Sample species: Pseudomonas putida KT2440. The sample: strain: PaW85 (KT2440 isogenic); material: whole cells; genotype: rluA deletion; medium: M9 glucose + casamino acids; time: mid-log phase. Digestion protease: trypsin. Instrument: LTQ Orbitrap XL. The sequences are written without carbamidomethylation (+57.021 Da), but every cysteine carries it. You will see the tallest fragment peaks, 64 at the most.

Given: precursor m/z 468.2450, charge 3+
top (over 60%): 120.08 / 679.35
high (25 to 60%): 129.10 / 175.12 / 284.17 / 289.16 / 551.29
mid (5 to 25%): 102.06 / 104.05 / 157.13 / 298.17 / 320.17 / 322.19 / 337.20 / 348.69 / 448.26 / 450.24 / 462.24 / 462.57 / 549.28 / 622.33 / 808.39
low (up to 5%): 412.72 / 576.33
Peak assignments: y1 = 175.12, y2 = 322.19, y3 = 450.24, y4 = 551.29, y5 = 622.33, y6 = 679.35, y7 = 808.39, b2 = 320.17, b3 = 448.26, b4++ = 298.17, b4-H2O++ = 289.16, precursor-H2O+++ = 462.24, precursor-NH3+++ = 462.57, E immonium = 102.06, F immonium = 120.08
Candidate: RYKFEGATQFR [0.99]
PTMs: none; Elemental formula: C64H95N19O17; Calculated monoisotopic mass: 1401.7153 Da; Intensity explained: 73%; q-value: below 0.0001; Species: Pseudomonas putida